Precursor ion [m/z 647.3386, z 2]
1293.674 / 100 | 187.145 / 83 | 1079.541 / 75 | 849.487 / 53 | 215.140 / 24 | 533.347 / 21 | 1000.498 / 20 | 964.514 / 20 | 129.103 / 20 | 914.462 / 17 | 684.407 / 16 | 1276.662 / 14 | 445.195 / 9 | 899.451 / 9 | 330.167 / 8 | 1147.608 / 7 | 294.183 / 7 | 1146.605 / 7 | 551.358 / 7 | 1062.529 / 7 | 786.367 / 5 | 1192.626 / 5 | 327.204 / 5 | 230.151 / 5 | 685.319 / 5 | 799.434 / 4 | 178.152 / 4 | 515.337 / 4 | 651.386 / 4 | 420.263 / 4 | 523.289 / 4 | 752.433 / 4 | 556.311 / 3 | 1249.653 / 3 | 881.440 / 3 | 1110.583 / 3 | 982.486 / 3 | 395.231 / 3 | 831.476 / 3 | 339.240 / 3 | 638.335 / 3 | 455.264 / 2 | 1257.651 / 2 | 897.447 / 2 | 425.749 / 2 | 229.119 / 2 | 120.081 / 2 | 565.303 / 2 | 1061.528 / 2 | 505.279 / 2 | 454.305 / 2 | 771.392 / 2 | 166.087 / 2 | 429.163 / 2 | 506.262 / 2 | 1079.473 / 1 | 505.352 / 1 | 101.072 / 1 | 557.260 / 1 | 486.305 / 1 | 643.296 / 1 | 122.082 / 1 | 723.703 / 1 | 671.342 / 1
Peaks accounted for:
m/z 1293.674: prec
m/z 187.145: a2
m/z 1079.541: y9
m/z 849.487: y7
m/z 215.140: b2
m/z 1000.498: b9
m/z 964.514: y8
m/z 684.407: int. PTKQTK
m/z 445.195: b4
m/z 899.451: b8
m/z 330.167: b3
m/z 294.183: y2
m/z 1192.626: y10
m/z 327.204: int. PTK
m/z 230.151: int. TK
m/z 651.386: y5
m/z 523.289: y4
m/z 752.433: y6
m/z 556.311: int. PTKQT
m/z 881.440: b8-H2O
m/z 1110.583: b10-H2O
m/z 982.486: b9-H2O
m/z 395.231: y3
m/z 831.476: y7-H2O
m/z 638.335: prec-H2O 2+
m/z 455.264: int. PTKQ
m/z 229.119: int. ID
m/z 120.081: imm(F)
m/z 1061.528: y9-H2O
m/z 505.279: y4-H2O
m/z 771.392: b7
m/z 166.087: y1
m/z 429.163: int. DDPT
m/z 506.262: y4-NH3
m/z 101.072: imm(Q)
m/z 486.305: int. KQTK
m/z 643.296: b6
Candidate: TIDDPTKQTKF, secure
Mods: none
Molecular formula: C57H92N14O20
Theoretical neutral mass: 1292.6612 Da
Intensity explained: 77%
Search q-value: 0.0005
Source protein: Sorting nexin-18 (SNX18, Q96RF0)
Protein positions: 279-289
Protein's organism: Homo sapiens

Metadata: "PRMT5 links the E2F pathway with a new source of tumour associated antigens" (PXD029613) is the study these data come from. Origin (species): Homo sapiens. Immunopeptidomics of HLA class I peptides from HCT116 colon cancer cells treated with the PRMT5 inhibitor T1-44 or DMSO vehicle. The aim is to find retained-intron-derived peptides presented on MHC class I after PRMT5 inhibition. Experimental condition: strain: HCT116; material: colon cancer cells. There was no protease digestion in this experiment. Recorded on Orbitrap Fusion Lumos.